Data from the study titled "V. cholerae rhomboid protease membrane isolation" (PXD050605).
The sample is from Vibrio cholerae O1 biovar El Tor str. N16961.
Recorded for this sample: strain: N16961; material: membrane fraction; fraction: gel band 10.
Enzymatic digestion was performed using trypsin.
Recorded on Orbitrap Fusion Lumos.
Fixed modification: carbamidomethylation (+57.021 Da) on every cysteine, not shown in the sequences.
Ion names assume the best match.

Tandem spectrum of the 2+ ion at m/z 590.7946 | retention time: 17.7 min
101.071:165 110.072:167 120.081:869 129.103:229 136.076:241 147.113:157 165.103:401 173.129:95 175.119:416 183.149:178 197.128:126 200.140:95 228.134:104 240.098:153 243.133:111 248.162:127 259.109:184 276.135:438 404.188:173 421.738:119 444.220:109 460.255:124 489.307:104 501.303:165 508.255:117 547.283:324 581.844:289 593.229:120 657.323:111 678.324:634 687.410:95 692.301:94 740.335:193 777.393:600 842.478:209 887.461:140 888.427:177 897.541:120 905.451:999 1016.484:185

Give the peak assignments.
m/z 175.119: y1 +R
m/z 460.255: y4 +GID
m/z 547.283: y5 +S
m/z 678.324: y6 +M
m/z 777.393: y7 +V
m/z 905.451: y8 +Q
m/z 276.135: b2 +FQ
m/z 888.427: y8-NH3
m/z 444.220: y8-H2O++
m/z 1016.484: y9-NH3
m/z 508.255: y9-H2O++
m/z 259.109: b2-NH3
m/z 200.140: internal QV-CO
m/z 228.134: internal QV
m/z 101.071: Imm-Q
m/z 120.081: Imm-F

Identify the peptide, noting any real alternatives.
FQQVMSGIDR
Assignment confidence: 0.99

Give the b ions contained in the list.
b2.

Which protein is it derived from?
GTP 3',8-cyclase (moaA, Q9KT81), residues 146 to 155.